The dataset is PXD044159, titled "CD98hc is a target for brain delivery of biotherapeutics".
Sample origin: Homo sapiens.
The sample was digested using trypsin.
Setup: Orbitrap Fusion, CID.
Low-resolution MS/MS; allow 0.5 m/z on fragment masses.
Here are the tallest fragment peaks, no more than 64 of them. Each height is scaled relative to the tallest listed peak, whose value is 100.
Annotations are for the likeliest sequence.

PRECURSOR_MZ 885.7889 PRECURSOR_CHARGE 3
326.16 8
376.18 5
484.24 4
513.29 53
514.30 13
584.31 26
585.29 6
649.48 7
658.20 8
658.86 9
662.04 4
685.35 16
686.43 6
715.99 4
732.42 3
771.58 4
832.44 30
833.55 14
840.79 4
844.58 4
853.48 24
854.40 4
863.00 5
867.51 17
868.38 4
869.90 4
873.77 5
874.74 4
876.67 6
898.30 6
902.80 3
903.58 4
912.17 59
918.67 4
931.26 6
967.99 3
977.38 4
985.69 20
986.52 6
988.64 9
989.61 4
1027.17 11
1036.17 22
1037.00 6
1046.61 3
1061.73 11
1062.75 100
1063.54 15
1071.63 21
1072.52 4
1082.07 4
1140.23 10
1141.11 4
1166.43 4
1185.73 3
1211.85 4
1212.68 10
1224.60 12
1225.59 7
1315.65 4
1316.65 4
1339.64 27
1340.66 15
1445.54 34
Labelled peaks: 513.29 -> y5, 584.31 -> y6 +A, 685.35 -> y7 +T, 832.44 -> y8 +F, 988.64 -> y10 +GV, 1315.65 -> y13 +PET, 715.99 -> y14++ +D, 1224.60 -> b9, 1339.64 -> b10 +D, 912.17 -> b15++, 985.69 -> b16++ +F, 1036.17 -> b17++ +T, 1071.63 -> b18++ +A, 869.90 -> y16-H2O++, 853.48 -> b14-H2O++, 1027.17 -> b17-H2O++, 1062.75 -> b18-H2O++, 514.30 -> y5 isotope, 585.29 -> y6 isotope, 686.43 -> y7 isotope, 833.55 -> y8 isotope, 989.61 -> y10 isotope, 1225.59 -> b9 isotope, 1340.66 -> b10 isotope
Proposed peptides:
1) (tmt)-VLLNDGGYYDPETGVFTAPLAGR picked at isotope +1: 25%
2) (tmt)-VLLN(deam)DGGYYDPETGVFTAPLAGR: 25%